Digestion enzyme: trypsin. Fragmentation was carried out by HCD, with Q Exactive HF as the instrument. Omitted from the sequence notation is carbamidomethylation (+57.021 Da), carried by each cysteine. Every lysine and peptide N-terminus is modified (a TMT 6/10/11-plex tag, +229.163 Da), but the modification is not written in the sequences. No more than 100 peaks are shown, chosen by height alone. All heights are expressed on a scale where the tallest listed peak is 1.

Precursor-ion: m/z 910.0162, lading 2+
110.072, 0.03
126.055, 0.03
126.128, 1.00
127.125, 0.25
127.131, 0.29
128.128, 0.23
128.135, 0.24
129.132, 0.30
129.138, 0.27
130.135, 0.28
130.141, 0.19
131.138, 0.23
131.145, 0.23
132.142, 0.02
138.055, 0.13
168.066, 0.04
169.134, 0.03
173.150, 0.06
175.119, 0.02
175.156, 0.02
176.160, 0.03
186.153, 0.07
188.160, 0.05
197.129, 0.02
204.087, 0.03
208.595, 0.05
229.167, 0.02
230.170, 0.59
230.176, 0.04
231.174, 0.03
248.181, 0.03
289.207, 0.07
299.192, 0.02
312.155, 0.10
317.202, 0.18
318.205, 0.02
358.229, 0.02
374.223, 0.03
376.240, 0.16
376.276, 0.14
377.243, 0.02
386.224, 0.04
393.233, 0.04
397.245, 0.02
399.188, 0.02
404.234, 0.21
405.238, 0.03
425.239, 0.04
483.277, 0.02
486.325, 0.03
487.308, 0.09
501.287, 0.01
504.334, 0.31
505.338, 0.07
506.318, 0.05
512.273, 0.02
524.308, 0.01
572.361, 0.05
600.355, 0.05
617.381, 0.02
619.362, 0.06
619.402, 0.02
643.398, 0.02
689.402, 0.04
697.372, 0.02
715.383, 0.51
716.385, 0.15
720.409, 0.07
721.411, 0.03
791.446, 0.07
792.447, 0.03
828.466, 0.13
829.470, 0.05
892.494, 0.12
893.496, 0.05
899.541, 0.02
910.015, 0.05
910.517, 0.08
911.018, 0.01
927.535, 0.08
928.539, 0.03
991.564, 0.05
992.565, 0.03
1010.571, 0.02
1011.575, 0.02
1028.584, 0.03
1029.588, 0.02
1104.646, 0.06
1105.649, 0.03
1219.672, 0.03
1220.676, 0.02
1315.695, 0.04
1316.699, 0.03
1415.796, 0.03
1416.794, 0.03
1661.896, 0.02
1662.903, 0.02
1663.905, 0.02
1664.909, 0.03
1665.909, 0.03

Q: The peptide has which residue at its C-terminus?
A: The residue is lysine (K).

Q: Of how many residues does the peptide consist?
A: Number of residues: 13.

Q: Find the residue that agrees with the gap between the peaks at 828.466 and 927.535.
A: Observed 99.069, residue mass 99.068, matched to valine (V).

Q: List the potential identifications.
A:
1. SSPVDLVTATDQK - 99%

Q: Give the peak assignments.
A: 126.13 = reporter ion, 230.17 = cleaved tag, 715.38 = b5+, 504.33 = y2+, 129.13 = reporter ion, 127.13 = reporter ion, 130.14 = reporter ion, 129.14 = reporter ion, 127.13 = reporter ion, 128.14 = reporter ion, 131.15 = reporter ion, 131.14 = reporter ion, 128.13 = reporter ion, 404.23 = b2+, 130.14 = reporter ion, 317.20 = b1+, 376.24 = a2+, 716.39 = b5+ M+1, 376.28 = y1+, 828.47 = b6+, 892.49 = y6+, 312.16 = int. PVD, 487.31 = y2-NH3+, 910.52 = precursor++ M+1, 927.54 = b7+, 720.41 = y4+, 505.34 = y2+ M+1, 791.45 = y5+, 289.21 = a1+, 1104.65 = y8+, 619.36 = y3+, 991.56 = y7+, 893.50 = y6+ M+1, 572.36 = a4+, 600.36 = b4+, 910.02 = precursor++, 829.47 = b6+ M+1, 386.22 = b2-H2O+, 1315.70 = b11+, 425.24 = int. PVDL, 486.33 = y2-H2O+, 405.24 = b2+ M+1, 231.17 = cleaved tag M+1, 992.57 = y7+ M+1, 928.54 = b7+ M+1, 1028.58 = b8+, 1219.67 = y9+, 1105.65 = y8+ M+1, 1316.70 = b11+ M+1, 169.13 = int. PV-CO, 792.45 = y5+ M+1, 1416.79 = y11+ M+1, 1415.80 = y11+, 721.41 = y4+ M+1, 318.21 = b1+ M+1, 1010.57 = b8-H2O+, 399.19 = int. SPVD, 697.37 = b5-H2O+, 899.54 = a7+, 132.14 = reporter ion M+1, 377.24 = a2+ M+1, 197.13 = int. PV, 483.28 = b3-H2O+, 1220.68 = y9+ M+1, 1029.59 = b8+ M+1, 1011.58 = b8-H2O+ M+1, 501.29 = b3+, 524.31 = int. PVDLV, 911.02 = precursor++ M+2

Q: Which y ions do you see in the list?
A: y1, y2, y3, y4, y5, y6, y7, y8, y9 and y11.

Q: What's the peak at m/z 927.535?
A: The peak at m/z 927.535 is b7+: the first 7 residues (SSPVDLV), charge 1+.